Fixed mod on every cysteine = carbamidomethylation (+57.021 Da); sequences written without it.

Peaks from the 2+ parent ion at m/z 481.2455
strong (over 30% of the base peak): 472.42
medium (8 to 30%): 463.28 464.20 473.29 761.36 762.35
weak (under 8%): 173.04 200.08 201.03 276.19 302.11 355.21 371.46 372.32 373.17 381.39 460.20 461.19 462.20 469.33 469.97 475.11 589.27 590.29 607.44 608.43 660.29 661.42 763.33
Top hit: AETAEALEK
Match confidence: 99%
Mods: none; Precursor error: +0.1 ppm; Intensity explained: 64%; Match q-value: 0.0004; Species: Ceratopteris richardii; Observed mass: 960.476 Da; Order not fixed by the main ion series: A1-E2, E5-K9
Peak identities: {"589.27": "y5", "660.29": "y6", "761.36": "y7", "201.03": "b2", "373.17": "b4", "173.04": "a2", "472.42": "precursor-H2O++", "661.42": "y6 13C"}

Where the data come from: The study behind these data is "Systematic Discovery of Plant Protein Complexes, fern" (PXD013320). The biological source of the sample is Ceratopteris richardii. Conditions of this sample: run type: fraction series; material: frond extract; extract: native extract, size exclusion chromatography. Proteolysis was carried out with trypsin. Which instrument? Orbitrap Fusion. Fragment m/z values are accurate only to about 0.5.